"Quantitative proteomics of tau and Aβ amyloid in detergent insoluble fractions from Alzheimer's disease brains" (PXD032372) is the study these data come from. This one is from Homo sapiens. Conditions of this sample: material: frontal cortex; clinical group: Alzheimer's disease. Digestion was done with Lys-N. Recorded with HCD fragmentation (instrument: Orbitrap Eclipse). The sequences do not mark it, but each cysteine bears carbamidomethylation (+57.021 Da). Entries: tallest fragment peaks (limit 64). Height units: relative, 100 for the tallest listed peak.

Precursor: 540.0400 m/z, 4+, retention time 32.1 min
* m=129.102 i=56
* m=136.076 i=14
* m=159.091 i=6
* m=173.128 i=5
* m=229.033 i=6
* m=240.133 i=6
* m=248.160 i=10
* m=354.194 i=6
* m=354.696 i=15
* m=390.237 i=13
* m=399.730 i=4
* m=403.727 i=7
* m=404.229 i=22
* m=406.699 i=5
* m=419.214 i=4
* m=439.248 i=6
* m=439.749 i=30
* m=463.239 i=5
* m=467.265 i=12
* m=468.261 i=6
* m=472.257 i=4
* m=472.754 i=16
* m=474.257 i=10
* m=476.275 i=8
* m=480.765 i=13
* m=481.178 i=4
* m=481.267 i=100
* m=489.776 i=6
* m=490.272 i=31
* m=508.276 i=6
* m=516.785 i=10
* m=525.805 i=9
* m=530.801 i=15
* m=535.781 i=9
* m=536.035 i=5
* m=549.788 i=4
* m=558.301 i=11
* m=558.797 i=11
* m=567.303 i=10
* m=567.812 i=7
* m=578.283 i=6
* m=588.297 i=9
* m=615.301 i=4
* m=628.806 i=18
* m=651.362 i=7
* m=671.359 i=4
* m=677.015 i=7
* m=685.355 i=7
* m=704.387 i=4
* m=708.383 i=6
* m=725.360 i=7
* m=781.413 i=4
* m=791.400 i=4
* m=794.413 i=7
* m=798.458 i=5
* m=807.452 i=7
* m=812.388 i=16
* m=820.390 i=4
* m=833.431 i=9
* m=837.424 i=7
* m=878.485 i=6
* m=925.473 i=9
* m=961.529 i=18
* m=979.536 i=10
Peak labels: 248.160 y2 +TK | 474.257 y4 +PE | 588.297 y5 +N | 725.360 y6 +H | 812.388 y7 +S | 406.699 y7^2+ | 925.473 y8 +I | 463.239 y8^2+ | 677.015 y19^3+ | 798.458 b8 | 399.730 b8^2+ | 961.529 b9 +Y | 481.267 b9^2+ | 516.785 b10^2+ +A | 567.303 b11^2+ +T | 129.102 y1-H2O | 472.257 b9-H2O^2+ | 472.754 b9-NH3^2+ | 508.276 b10-NH3^2+ | 558.301 b11-H2O^2+ | 558.797 b11-NH3^2+ | 708.383 b14-NH3^2+ | 833.431 b16-H2O^2+ | 535.781 parent-NH3^4+ | 136.076 Y immonium | 536.035 parent-NH3^4+ 13C
Best match: KLARASGNYATVISHNPETK
Match confidence: 99%
Close rivals: none close
Mods: none
Chemical formula: C93H153N29O30
Mass error: -1.4 ppm
Matched intensity: 52%
Source protein: Large ribosomal subunit protein uL2 (RPL8, P62917)
Position in protein: 125-144
Precursor neutral mass: 2156.131 Da